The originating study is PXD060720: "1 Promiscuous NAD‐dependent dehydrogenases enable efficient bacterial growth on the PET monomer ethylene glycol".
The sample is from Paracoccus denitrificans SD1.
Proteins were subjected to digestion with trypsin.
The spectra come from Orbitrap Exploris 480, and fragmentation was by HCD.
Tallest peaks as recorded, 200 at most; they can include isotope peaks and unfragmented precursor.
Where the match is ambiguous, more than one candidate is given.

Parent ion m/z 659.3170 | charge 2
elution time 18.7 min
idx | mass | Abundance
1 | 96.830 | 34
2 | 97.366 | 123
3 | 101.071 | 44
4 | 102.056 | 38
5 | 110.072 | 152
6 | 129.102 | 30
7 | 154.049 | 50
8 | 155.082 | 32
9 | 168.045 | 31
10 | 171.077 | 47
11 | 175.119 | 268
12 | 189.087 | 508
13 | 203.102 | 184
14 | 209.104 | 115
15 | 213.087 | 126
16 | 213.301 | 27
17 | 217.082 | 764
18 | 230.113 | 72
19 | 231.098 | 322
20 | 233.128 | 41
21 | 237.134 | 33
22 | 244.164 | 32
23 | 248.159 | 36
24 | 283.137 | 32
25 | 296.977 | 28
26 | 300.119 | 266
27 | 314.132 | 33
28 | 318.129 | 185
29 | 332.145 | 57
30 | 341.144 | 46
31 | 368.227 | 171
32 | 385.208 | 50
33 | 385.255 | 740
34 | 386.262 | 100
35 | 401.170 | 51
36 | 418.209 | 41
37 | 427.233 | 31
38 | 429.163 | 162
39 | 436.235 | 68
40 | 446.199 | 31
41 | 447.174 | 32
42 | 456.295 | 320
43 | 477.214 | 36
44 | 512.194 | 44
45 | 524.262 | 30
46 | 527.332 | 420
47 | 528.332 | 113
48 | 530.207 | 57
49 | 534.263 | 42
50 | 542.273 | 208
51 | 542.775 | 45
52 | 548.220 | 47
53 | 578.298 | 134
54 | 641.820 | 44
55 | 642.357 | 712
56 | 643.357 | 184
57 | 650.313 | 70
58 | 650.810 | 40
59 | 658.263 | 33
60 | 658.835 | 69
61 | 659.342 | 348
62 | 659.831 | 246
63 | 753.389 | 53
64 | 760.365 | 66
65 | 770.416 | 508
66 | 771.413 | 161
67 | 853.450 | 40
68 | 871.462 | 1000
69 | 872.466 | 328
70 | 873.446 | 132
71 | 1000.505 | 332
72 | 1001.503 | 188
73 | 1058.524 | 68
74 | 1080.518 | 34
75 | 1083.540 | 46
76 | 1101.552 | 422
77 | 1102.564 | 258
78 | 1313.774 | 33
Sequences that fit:
1. SETETQDAAPLR (0.99)
Mods: none
Elemental formula: C53H88N16O23
Error: -1.0 ppm
Backbone bonds with an ion: 9 of 11
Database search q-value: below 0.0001
Protein: Lipid A biosynthesis acyltransferase (Pden_1273, A1B1I4)
Identified fragments:
101.071,immonium Q
102.056,immonium E
175.119,y_1
189.087,a_2
203.102,int ET-CO
213.087,int ET-H2O
217.082,b_2
230.113,int TQ
231.098,int ET
300.119,b_3-H2O
314.132,int TET-H2O
318.129,b_3
332.145,int TET
368.227,y_3-NH3
385.255,y_3
386.262,y_3 isotope
427.233,y_8-H2O^2
429.163,b_4-H2O
436.235,y_8^2
447.174,b_4
456.295,y_4
527.332,y_5
528.332,y_5 isotope
530.207,b_5-H2O
542.273,y_10-H2O^2
542.775,y_10-H2O^2 isotope
548.220,b_5
642.357,y_6
643.357,y_6 isotope
650.313,precursor-H2O^2
650.810,precursor-H2O^2 isotope
753.389,y_7-NH3
770.416,y_7
771.413,y_7 isotope
853.450,y_8-H2O
871.462,y_8
872.466,y_8 isotope
1000.505,y_9
1001.503,y_9 isotope
1083.540,y_10-H2O
1101.552,y_10
1102.564,y_10 isotope